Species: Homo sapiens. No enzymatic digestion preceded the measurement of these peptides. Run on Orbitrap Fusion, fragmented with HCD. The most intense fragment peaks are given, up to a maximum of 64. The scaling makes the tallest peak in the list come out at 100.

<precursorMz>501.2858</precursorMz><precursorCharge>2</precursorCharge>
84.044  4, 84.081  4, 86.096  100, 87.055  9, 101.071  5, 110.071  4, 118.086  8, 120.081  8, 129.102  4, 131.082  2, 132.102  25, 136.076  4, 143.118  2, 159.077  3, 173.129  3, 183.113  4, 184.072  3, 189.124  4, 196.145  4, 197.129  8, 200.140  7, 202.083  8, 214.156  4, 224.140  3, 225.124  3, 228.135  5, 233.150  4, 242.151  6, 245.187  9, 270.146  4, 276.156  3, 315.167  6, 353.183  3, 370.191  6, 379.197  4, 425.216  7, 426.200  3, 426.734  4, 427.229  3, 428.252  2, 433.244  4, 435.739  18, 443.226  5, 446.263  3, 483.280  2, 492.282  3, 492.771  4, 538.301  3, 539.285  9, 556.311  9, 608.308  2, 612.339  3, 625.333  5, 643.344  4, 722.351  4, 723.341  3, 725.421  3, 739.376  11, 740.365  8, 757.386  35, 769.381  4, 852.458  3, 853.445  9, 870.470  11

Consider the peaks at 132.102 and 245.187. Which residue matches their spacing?
The spacing of 113.085 matches leucine or isoleucine (L/I), whose residue mass is 113.084.

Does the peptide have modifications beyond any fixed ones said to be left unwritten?
No reportable modification.

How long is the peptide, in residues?
9 residues long.

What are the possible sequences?
QLSNLSNLL
Estimated confidence: 0.99

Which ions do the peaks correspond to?
132.102 y(1); 245.187 y(2); 446.263 y(4); 242.151 b(2); 443.226 b(4); 556.311 b(5); 643.344 b(6); 757.386 b(7); 870.470 b(8); 428.252 y(4)-H2O; 224.140 b(2)-H2O; 225.124 b(2)-NH3; 425.216 b(4)-H2O; 426.200 b(4)-NH3; 538.301 b(5)-H2O; 539.285 b(5)-NH3; 625.333 b(6)-H2O; 739.376 b(7)-H2O; 740.365 b(7)-NH3; 852.458 b(8)-H2O; 853.445 b(8)-NH3; 101.071 a(1); 214.156 a(2); 492.282 precursor-H2O++; 492.771 precursor-NH3++; 184.072 int SN-H2O; 200.140 int NL-CO; 202.083 int SN; 228.135 int NL; 315.167 int LSN; 84.044 imm Q-NH3; 86.096 imm L/I; 87.055 imm N

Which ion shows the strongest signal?
The peak at m/z 86.096 is assigned to imm L/I, which represents the immonium ion of leucine or isoleucine.